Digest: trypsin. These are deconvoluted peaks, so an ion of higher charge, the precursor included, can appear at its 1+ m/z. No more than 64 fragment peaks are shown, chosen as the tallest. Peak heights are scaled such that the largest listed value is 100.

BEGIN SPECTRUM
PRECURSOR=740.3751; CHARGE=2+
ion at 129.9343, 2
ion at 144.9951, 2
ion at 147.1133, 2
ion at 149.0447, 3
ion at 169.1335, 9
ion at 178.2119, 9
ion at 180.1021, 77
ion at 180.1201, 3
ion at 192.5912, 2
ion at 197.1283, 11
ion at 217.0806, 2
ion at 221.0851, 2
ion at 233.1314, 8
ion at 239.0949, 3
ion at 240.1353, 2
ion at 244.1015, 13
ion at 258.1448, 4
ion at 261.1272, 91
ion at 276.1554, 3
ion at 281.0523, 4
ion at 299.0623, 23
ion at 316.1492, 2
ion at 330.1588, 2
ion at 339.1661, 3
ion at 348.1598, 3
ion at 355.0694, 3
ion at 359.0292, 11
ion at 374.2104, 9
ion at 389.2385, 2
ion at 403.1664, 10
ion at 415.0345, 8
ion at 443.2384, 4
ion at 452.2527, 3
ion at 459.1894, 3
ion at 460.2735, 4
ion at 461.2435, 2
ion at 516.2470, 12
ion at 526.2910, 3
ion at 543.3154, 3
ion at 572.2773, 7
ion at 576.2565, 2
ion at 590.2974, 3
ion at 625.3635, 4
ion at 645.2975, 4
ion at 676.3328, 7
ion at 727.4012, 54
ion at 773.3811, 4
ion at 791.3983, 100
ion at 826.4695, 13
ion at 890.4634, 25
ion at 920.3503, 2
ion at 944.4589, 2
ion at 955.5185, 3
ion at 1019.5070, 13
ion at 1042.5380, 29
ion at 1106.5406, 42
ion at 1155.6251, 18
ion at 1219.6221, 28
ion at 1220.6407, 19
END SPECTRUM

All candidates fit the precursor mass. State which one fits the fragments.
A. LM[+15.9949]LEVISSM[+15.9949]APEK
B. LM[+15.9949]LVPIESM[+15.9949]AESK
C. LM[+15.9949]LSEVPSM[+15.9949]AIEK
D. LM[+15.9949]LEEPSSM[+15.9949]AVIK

Option C: LM[+15.9949]LSEVPSM[+15.9949]AIEK. Matched b and y fragment ions: 6 for A, 5 for B, 12 for C and 5 for D.

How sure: 0.99
Annotation:
* 147.1133 = y1
* 276.1554 = y2
* 389.2385 = y3
* 460.2735 = y4
* 791.3983 = y7
* 890.4634 = y8
* 1019.5070 = y9
* 1106.5406 = y10
* 1219.6221 = y11
* 261.1272 = b2
* 374.2104 = b3
* 461.2435 = b4
* 258.1448 = y2-H2O
* 543.3154 = y5-CH4SO
* 676.3328 = y6-H2O
* 339.1661 = y6-NH3 2+
* 727.4012 = y7-CH4SO
* 773.3811 = y7-H2O
* 826.4695 = y8-CH4SO
* 1042.5380 = y10-CH4SO
* 1155.6251 = y11-CH4SO
* 197.1283 = b2-CH4SO
* 526.2910 = b5-CH4SO
* 572.2773 = b5-H2O
* 233.1314 = a2
* 217.0806 = SE internal
* 316.1492 = SEV internal
* 348.1598 = M[+15.9949]LS internal
* 403.1664 = PSM[+15.9949]A internal
* 516.2470 = PSM[+15.9949]AI internal